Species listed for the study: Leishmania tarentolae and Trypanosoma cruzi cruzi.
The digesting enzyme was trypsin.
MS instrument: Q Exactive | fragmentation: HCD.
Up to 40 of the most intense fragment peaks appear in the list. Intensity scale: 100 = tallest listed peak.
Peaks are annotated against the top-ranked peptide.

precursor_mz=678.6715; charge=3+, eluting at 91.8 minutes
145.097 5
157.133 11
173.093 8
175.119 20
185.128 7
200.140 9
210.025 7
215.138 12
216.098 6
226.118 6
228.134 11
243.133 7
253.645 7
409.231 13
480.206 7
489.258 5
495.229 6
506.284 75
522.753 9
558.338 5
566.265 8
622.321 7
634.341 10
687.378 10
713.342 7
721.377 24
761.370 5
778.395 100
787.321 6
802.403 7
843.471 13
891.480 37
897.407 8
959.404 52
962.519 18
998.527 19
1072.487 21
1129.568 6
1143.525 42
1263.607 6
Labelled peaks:
m/z 145.097: a2+
m/z 157.133: internal IA-CO
m/z 173.093: b2+
m/z 175.119: y1+
m/z 185.128: internal IA
m/z 216.098: internal SQ
m/z 226.118: internal QP
m/z 253.645: y4++
m/z 409.231: y3+
m/z 480.206: b10++
m/z 489.258: y4-NH3+
m/z 495.229: b6+
m/z 506.284: y4+
m/z 566.265: b7+
m/z 634.341: y5+
m/z 713.342: b8+
m/z 721.377: y6+
m/z 761.370: y7-NH3+
m/z 778.395: y7+
m/z 891.480: y8+
m/z 959.404: b10+
m/z 962.519: y9+
m/z 1072.487: b11+
m/z 1143.525: b12+
Peptide call: ATGAGHAFMDIAIGSQPPHR
Estimated probability: 99%
Modifications: none
Monoisotopic mass: 2032.9901 Da
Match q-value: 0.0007
Protein's organism: Leishmania tarentolae
Measured neutral mass: 2032.993 Da
Specificity: one end was not made by the enzyme